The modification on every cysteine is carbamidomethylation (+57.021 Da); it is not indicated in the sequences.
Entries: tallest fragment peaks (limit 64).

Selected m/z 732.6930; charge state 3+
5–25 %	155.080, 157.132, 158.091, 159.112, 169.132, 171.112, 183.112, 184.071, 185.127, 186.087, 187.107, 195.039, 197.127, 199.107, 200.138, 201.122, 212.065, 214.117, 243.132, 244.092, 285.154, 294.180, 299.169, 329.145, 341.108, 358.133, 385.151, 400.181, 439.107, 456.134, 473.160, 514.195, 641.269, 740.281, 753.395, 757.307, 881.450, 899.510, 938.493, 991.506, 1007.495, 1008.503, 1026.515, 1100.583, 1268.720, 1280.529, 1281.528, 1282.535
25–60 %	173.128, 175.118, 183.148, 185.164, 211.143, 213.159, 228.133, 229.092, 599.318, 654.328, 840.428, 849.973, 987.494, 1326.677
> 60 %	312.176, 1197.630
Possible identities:
* NNEDVNAIEPLFSVNIDHR 0.99
Backbone bonds with an ion: 13 of 18
Taxon: Sparus aurata
Observed mass: 2195.057 Da
Order not shown by the fragments: V5-A7, N15-D17
Peak identities:
157.132: internal AI-28
158.091: y(1)-17
159.112: internal SV-28
175.118: y(1)
183.148: internal PL-28
185.127: internal AI
186.087: internal NA
187.107: internal SV
200.138: internal NI-28
211.143: internal PL
212.065: b(2)-17
214.117: internal VN
228.133: internal NI
229.092: b(2)
243.132: internal IE
244.092: internal NE
285.154: internal VNA
299.169: internal NAI
312.176: y(2)
329.145: internal DVN
341.108: b(3)-17
358.133: b(3)
400.181: internal DVNA
456.134: b(4)-17
473.160: b(4)
599.318: y(10)^2
654.328: y(5)
740.281: b(7)-17
753.395: y(6)
757.307: b(7)
840.428: y(7)
987.494: y(8)
1100.583: y(9)
1197.630: y(10)
1326.677: y(11)

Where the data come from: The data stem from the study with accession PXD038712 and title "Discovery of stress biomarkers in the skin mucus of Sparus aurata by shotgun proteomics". Source organism: Sparus aurata. The sample: material: skin mucus; treatment: repeated net-handling. The protease here was trypsin. The mass spectrometer was Q Exactive.